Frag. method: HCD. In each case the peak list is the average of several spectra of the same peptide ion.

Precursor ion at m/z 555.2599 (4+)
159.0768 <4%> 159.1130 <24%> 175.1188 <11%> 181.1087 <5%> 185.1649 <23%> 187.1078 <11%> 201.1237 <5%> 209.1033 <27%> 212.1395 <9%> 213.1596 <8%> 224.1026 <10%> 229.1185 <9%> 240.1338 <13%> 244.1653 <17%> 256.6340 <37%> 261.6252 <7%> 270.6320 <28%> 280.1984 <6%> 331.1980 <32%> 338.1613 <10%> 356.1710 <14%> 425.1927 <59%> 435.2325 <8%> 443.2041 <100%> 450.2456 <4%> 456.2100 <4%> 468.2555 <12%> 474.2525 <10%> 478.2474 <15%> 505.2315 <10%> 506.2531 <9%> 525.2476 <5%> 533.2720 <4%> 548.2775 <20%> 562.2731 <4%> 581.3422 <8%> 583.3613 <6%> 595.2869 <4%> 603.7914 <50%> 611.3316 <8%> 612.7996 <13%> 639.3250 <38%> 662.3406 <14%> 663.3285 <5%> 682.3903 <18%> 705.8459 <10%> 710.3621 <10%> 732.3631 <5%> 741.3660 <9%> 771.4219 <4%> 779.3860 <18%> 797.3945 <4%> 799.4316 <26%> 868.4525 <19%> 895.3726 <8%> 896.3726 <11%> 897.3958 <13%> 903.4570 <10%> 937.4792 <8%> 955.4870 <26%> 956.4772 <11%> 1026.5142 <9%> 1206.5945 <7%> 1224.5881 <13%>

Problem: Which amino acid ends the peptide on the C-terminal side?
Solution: Lysine [K].

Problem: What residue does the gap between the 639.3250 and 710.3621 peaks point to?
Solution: The residue mass of alanine (A) is 71.0371, which matches the gap of 71.0371.

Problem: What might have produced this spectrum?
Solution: HAFSPVASVES[+79.9663]ASGETLHSPK, high, 99%

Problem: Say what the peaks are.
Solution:
b_4: 443.2041
b_4-H2O: 425.1927
b_6: 639.3250
y_3: 331.1980
b_5++: 270.6320
b_2: 209.1033
y_9: 955.4870
int. SV-CO: 159.1130
y_11-H3PO4++: 548.2775
y_8: 868.4525
y_6: 682.3903
b_8-H2O: 779.3860
y_2: 244.1653
y_9++: 478.2474
b_3: 356.1710
y_12-H3PO4: 1224.5881
y_12-H3PO4++: 612.7996
y_4: 468.2555
y_19-H3PO4++: 956.4772
int. SV: 187.1078
b_7: 710.3621
b_3-H2O: 338.1613
y_14-H3PO4++: 705.8459
int. VE: 229.1185
y_15-H3PO4++: 741.3660
y_10: 1026.5142
y_5: 581.3422
int. LHSP: 435.2325
y_9-H2O: 937.4792
a_6: 611.3316
b_5-H2O++: 261.6252
int. VE-CO: 201.1237
a_2: 181.1087
b_8: 797.3945
y_4-H2O: 450.2456
int. AS: 159.0768

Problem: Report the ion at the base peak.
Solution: Peak at m/z 443.2041, assigned b_4: the first 4 residues (HAFS), charge 1+.

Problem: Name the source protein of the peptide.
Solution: Alpha-2-HS-glycoprotein (Ahsg, P29699), residues 302 to 322.